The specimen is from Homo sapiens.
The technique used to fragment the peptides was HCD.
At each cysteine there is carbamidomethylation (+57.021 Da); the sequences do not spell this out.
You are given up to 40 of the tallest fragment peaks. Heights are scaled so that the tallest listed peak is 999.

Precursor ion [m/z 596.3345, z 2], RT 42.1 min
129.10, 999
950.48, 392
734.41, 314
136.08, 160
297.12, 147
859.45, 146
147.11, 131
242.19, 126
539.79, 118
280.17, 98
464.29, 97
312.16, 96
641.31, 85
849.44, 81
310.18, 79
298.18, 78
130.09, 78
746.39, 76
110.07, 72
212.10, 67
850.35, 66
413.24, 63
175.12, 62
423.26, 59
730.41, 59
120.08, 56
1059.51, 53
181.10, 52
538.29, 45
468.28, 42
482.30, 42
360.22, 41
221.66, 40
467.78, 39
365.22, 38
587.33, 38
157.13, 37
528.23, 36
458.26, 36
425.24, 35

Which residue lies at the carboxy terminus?
Lysine, i.e. K.

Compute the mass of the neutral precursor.
1190.654 Da, from (m/z − 1.00728) × 2.

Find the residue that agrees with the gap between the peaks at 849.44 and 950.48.
The gap amounts to 101.04; the matching residue is threonine (T) at residue mass 101.05.

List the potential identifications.
IKTDPVDIYK [0.99]

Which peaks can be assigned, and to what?
147.11 (y1), 310.18 (y2), 423.26 (y3), 538.29 (y4), 734.41 (y6), 849.44 (y7), 950.48 (y8), 539.79 (y9(2+)), 242.19 (b2), 458.26 (b4), 129.10 (y1-H2O), 130.09 (y1-NH3), 587.33 (parent-H2O(2+)), 312.16 (internal DPV), 425.24 (internal PVDI), 136.08 (Y immonium)

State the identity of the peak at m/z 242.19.
Identity of m/z 242.19: b2 - the first 2 residues (IK), charge 1+.

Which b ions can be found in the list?
b2 and b4.

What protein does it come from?
Ras GTPase-activating-like protein IQGAP1 (IQGAP1, P46940), residues 1087 to 1096.

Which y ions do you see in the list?
y1, y2, y3, y4, y6, y7, y8 and y9.